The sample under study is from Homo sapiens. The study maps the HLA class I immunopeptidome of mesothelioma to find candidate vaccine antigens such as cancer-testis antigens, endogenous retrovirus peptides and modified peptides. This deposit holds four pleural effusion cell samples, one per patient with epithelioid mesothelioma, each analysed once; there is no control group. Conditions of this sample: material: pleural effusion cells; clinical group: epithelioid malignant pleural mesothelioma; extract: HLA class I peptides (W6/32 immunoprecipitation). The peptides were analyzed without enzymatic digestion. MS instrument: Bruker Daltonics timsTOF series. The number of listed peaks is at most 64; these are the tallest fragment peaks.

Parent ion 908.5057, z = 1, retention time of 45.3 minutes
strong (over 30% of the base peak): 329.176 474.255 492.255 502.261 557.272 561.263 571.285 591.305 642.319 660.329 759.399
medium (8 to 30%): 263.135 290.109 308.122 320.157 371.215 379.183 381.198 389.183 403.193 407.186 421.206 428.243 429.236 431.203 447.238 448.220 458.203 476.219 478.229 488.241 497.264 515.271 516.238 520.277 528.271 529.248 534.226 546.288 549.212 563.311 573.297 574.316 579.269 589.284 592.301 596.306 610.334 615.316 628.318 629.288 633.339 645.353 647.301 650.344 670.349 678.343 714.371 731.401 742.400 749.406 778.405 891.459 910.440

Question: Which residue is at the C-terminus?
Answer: L/I (leucine or isoleucine).

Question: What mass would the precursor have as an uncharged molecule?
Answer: Take the m/z, subtract 1.00728, multiply what remains by 1, and you get 907.498 Da.

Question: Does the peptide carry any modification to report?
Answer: No modification to report.

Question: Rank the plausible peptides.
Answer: VYGSLASVL - secure

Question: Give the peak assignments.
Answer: 263.135 -> b2+; 290.109 -> internal-YGS-H2O; 308.122 -> internal-YGS; 320.157 -> b3+; 329.176 -> internal-GSLA; 389.183 -> b4-H2O+; 407.186 -> b4+; 421.206 -> internal-YGSL; 502.261 -> b5-H2O+; 520.277 -> b5+; 563.311 -> a6+; 573.297 -> b6-H2O+; 591.305 -> b6+; 592.301 -> b6+ isotope; 650.344 -> a7+; 660.329 -> b7-H2O+; 678.343 -> b7+; 759.399 -> b8-H2O+; 891.459 -> prec-NH3+

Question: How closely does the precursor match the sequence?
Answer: Referenced to the computed m/z of 908.5088, the error is -3.4 ppm.